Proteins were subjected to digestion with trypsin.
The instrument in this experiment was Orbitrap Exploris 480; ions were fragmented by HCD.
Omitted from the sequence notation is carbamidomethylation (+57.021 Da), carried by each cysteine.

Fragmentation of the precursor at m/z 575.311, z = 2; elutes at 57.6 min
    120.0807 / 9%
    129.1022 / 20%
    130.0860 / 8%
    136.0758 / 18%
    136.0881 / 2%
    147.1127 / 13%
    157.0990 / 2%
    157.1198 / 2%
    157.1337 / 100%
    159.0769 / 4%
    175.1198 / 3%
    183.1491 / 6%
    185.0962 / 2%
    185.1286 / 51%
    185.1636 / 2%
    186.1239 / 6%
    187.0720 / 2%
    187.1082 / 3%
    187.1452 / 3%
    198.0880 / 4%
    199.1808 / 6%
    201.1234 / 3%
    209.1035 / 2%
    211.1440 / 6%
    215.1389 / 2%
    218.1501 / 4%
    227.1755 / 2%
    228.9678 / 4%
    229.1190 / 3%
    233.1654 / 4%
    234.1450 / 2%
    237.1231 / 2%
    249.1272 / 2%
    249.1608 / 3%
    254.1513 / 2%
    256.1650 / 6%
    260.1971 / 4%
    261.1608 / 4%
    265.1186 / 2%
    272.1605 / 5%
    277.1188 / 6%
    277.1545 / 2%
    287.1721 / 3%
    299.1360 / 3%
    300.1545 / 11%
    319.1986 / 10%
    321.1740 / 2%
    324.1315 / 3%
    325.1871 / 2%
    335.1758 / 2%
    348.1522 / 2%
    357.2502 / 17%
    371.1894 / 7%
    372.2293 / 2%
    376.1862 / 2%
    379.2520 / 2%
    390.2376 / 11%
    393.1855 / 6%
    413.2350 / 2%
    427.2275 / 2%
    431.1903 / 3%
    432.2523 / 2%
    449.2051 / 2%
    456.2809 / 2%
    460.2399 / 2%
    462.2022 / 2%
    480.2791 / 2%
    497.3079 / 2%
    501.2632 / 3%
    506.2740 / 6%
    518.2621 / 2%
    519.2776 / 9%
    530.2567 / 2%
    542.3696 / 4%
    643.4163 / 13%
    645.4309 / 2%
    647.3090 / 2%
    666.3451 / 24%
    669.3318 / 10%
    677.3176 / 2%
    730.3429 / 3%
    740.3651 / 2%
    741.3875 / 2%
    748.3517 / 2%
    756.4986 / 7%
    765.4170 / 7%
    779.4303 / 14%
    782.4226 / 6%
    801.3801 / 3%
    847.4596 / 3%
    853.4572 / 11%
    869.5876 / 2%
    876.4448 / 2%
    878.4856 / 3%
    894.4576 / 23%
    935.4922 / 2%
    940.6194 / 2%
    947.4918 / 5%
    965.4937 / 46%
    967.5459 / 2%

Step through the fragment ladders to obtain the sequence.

The precursor ion at m/z 575.311 carries charge 2+, so its neutral mass is 1148.607 Da.

Take water plus a proton (19.018) as the start and read the y series from the C-terminus:
y1 147.1127: +128.0949 = K
y2 218.1501: +71.0374 = A
y3 319.1986: +101.0485 = T
y4 390.2376: +71.0390 = A
y5 519.2776: +129.0400 = E
y6 666.3451: +147.0675 = F
y7 779.4303: +113.0852 = L/I
y8 894.4576: +115.0273 = D
y9 965.4937: +71.0361 = A
MH+ exceeds the last y ion by 184.12, corresponding to a mass that would fit A + L/I

For the b series, read from the N-terminus and start from a proton (1.007):
b2 185.1286: +184.1213 = a mass that would fit A + L/I
b3 256.1650: +71.0364 = A
b4 371.1894: +115.0244 = D

From these steps alone: [gap 184.1213]ADLFEATAK. Any L could be I.

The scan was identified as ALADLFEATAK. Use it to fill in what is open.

184.1213: AL, 184.121 by calculation
Total: 1148.608 Da calculated, 1148.607 Da from the precursor.

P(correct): 0.99
Peak assignments: {"y1": 147.1127, "y2": 218.1501, "y3": 319.1986, "y4": 390.2376, "y5": 519.2776, "y6": 666.3451, "y7": 779.4303, "y8": 894.4576, "y9": 965.4937, "b2": 185.1286, "b3": 256.1650, "b4": 371.1894, "y1-H2O": 129.1022, "y1-NH3": 130.0860, "y2-NH3": 201.1234, "y5-H2O": 501.2632, "y8-H2O": 876.4448, "y9-H2O": 947.4918, "a2": 157.1337, "int. AD-CO": 159.0769, "int. AD": 187.0720, "int. DL": 229.1190, "int. LF-CO": 233.1654, "int. LF": 261.1608, "int. FE": 277.1188, "int. LAD": 300.1545, "int. DLF": 376.1862, "int. FEAT": 449.2051, "immonium F": 120.0807}